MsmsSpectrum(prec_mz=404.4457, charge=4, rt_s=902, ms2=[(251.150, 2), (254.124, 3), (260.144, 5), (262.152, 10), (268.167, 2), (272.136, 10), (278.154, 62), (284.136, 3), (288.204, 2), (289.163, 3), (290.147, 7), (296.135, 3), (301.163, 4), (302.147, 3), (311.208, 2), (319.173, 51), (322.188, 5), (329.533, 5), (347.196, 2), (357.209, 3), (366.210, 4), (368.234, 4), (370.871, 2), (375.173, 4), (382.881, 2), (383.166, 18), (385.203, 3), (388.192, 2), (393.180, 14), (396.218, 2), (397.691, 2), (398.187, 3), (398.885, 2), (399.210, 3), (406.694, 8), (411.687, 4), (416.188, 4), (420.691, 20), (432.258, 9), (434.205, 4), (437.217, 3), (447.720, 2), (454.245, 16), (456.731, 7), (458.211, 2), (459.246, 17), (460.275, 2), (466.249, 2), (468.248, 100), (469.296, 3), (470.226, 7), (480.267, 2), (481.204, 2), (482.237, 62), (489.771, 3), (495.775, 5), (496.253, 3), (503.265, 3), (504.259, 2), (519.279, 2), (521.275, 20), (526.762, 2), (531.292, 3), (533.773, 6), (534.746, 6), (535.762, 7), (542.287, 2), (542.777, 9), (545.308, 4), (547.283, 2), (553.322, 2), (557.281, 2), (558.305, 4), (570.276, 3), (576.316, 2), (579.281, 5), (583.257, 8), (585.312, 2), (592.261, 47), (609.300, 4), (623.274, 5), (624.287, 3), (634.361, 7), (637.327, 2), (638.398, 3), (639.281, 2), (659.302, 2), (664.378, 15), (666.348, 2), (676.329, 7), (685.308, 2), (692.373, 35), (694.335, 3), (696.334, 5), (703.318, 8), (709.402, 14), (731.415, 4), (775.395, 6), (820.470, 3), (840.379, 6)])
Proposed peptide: RDWSGTHVEDLGSR
Posterior probability: 99%
Competing matches: nothing close
Modified residues: none; Elemental formula: C67H103N23O24; Monoisotopic mass: 1613.7546 Da; Matched intensity: 32%; Backbone bonds with an ion: 10 of 13; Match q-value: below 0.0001; Observed mass: 1613.754 Da; Residues whose order the peaks leave open: R1-D2, G5-T6, S13-R14
What each peak is: b(2)-H2O at 254.12 | y(2) at 262.15 | b(2) at 272.14 | int GTH at 296.14 | y(3)-H2O at 301.16 | y(3)-NH3 at 302.15 | y(3) at 319.17 | int SGTH at 383.17 | b(7)-H2O²⁺ at 411.69 | b(7)²⁺ at 420.69 | y(4) at 432.26 | y(8)²⁺ at 456.73 | b(3) at 458.21 | b(8)²⁺ at 470.23 | int HVED at 481.20 | y(10)-H2O²⁺ at 526.76 | b(9)²⁺ at 534.75 | y(10)²⁺ at 535.76 | y(5) at 547.28 | y(11)-H2O²⁺ at 570.28 | y(11)²⁺ at 579.28 | b(10)-H2O²⁺ at 583.26 | b(10)²⁺ at 592.26 | y(6)-NH3 at 659.30 | y(6) at 676.33 | b(6)-H2O at 685.31 | b(6) at 703.32 | y(7) at 775.40 | b(7) at 840.38

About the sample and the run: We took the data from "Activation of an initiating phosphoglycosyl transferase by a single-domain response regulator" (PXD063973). The material is from Myxococcus xanthus DK 1622. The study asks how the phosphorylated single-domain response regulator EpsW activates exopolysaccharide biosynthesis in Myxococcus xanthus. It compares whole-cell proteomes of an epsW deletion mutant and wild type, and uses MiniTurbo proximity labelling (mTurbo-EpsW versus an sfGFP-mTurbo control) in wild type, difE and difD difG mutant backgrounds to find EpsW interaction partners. Experimental condition: strain: DK1622 background; material: cells. Digest: trypsin. How were the spectra acquired? On Orbitrap Exploris 480, using HCD.